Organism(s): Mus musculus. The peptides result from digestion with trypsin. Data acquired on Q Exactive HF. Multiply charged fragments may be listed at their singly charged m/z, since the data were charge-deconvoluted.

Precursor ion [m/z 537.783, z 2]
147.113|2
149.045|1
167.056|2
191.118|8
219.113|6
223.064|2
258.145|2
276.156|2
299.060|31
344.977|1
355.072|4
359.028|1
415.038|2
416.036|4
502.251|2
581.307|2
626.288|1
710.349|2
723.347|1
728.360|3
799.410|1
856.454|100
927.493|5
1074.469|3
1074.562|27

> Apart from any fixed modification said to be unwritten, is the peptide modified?
Modifications to report: none.

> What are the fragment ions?
147.113 (y1), 191.118 (a2), 219.113 (b2), 258.145 (y2-H2O), 276.156 (y2), 502.251 (y4), 581.307 (internal PTRPE), 710.349 (internal PTRPEE), 799.410 (b7), 856.454 (y7), 927.493 (y8), 1074.562 (parent)

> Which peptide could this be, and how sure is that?
FAPTRPEEK
Estimated probability: 99%

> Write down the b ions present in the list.
b2 and b7.

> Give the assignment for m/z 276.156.
m/z 276.156 corresponds to y2, i.e. the last 2 residues (EK), charge 1+.

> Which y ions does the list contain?
y1, y2, y4, y7 and y8.

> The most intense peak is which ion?
At m/z 856.454 the ion is y7, which denotes the last 7 residues (PTRPEEK), charge 1+.